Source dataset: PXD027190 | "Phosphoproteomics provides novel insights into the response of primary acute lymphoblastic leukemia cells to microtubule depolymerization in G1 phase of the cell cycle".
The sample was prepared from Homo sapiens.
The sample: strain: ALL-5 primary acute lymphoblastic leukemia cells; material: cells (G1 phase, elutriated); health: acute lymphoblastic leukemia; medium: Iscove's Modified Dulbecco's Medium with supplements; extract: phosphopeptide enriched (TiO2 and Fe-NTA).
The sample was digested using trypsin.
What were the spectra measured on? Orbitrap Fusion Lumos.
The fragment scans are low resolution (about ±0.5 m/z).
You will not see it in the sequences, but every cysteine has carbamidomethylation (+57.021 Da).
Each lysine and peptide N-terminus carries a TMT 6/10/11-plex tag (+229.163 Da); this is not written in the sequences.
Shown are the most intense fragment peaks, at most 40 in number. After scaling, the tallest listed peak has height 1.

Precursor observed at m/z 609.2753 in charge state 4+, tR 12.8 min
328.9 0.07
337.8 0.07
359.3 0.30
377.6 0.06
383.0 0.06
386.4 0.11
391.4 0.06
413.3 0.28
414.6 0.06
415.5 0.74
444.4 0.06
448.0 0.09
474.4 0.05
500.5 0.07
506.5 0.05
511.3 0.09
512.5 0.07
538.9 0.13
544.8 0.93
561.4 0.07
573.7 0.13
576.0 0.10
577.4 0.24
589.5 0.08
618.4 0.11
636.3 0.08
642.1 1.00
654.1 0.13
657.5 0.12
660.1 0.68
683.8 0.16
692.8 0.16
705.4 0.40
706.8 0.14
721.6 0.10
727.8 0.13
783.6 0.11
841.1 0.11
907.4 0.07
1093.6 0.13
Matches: {"NS[Phospho]SRDSGRGDSVSDSGSDALR": "weak, 55%", "NSS[Phospho]RDSGRGDSVSDSGSDALR": "very weak, 20%", "NSSRDSGRGDS[Phospho]VSDSGSDALR": "very weak, 10%", "NSSRDS[Phospho]GRGDSVSDSGSDALR": "very weak, 5%"}
These differ only in where the modification sits.
Observed mass: 2433.072 Da
Identified fragments, taking the likeliest candidate:
328.9 0.07 b4-H3PO4²⁺
337.8 0.07 none
359.3 0.30 y3
377.6 0.06 none
383.0 0.06 none
386.4 0.11 b5-H3PO4²⁺
391.4 0.06 none
413.3 0.28 b2-H3PO4
414.6 0.06 none
415.5 0.74 b10-H3PO4³⁺
444.4 0.06 b11-H3PO4³⁺
448.0 0.09 b10³⁺
474.4 0.05 y4
500.5 0.07 none
506.5 0.05 b13-H3PO4³⁺
511.3 0.09 b2
512.5 0.07 none
538.9 0.13 none
544.8 0.93 b14-H3PO4³⁺
561.4 0.07 y5
573.7 0.13 none
576.0 0.10 none
577.4 0.24 b14³⁺
589.5 0.08 none
618.4 0.11 y6
636.3 0.08 none
642.1 1.00 y19³⁺
654.1 0.13 none
657.5 0.12 none
660.1 0.68 b18-H3PO4³⁺
683.8 0.16 none
692.8 0.16 b18³⁺
705.4 0.40 y7
706.8 0.14 none
721.6 0.10 none
727.8 0.13 none
783.6 0.11 y16²⁺
841.1 0.11 y17²⁺
907.4 0.07 y9
1093.6 0.13 y11